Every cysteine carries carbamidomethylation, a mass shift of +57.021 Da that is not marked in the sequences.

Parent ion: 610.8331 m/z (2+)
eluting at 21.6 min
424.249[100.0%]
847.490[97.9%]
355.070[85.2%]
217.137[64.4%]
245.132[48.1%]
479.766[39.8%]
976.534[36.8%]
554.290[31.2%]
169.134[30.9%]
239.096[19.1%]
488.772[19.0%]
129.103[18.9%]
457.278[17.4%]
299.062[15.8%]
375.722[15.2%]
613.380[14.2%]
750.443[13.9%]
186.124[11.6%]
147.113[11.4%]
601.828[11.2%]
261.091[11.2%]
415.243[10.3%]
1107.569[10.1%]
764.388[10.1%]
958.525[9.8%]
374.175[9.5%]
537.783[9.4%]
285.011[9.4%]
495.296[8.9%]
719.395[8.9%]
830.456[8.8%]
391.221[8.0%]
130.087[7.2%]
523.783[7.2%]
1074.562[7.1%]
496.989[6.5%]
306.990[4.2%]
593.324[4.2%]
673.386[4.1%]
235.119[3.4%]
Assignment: IMEPHRPNVK, probability 99%
PTMs: none | Molecular formula: C53H89N17O14S | Precursor mass error: +1.7 ppm | Share of listed intensity explained: 74%
Explained peaks: 129.10: y1-H2O, 130.09: y1-NH3, 147.11: y1, 217.14: a2, 235.12: internal PH, 245.13: b2, 261.09: internal ME, 374.18: b3, 375.72: y6(2+), 391.22: internal PHR, 424.25: y7(2+), 457.28: y4, 479.77: y8-H2O(2+), 488.77: y8(2+), 537.78: b9(2+), 554.29: y9(2+), 601.83: precursor-H2O(2+), 613.38: y5, 750.44: y6, 764.39: b6, 830.46: y7-NH3, 847.49: y7, 958.53: y8-H2O, 976.53: y8, 1074.56: b9, 1107.57: y9

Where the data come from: Derived from Homo sapiens. Fragmentation used: HCD.